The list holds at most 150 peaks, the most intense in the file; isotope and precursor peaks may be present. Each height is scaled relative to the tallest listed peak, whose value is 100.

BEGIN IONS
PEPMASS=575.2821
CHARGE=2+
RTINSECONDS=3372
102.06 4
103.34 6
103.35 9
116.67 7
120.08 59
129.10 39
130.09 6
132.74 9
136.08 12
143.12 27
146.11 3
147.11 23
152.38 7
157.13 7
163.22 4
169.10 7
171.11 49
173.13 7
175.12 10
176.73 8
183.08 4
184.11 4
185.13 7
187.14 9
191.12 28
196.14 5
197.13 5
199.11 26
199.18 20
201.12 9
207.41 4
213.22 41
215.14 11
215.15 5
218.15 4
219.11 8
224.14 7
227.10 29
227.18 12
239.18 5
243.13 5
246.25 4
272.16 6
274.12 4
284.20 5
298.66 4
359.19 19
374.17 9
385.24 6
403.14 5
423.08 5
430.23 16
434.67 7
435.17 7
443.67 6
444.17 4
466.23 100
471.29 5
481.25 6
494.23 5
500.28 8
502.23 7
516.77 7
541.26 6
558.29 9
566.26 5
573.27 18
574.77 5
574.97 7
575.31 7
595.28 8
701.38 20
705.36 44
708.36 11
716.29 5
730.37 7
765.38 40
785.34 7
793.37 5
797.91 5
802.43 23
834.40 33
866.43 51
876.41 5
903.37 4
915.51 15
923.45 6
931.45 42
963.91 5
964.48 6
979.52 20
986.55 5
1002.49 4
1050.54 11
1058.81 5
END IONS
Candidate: FAPEFQAPN(+0.98)K (prob. 98%)
Mods: deamidation on N9
Calculated mass: 1148.5502 Da
Precursor mass error: -0.5 ppm
Bonds covered: 8 of 9
Order not shown by the fragments: P8-N9
Peak labels: 466.23 -> y8^2 | 120.08 -> imm(F) | 705.36 -> y6 | 931.45 -> y8 | 129.10 -> y1-H2O | 834.40 -> y7 | 191.12 -> a2 | 147.11 -> y1 | 359.19 -> y3 | 573.27 -> int PEFQA | 430.23 -> y4 | 558.29 -> y5 | 374.17 -> int PEF | 219.11 -> b2 | 502.23 -> int PEFQ | 130.09 -> y1-NH3 | 541.26 -> y5-NH3 | 102.06 -> imm(E) | 1002.49 -> y9

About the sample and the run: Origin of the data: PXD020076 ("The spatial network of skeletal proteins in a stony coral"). Sample: Stylophora pistillata. Sample conditions: material: skeleton (cleaned skeletal powder); treatment: BS3 cross-linking; extract: EDTA-soluble skeletal organic matrix. Protease: trypsin. The instrument in this experiment was Q Exactive HF.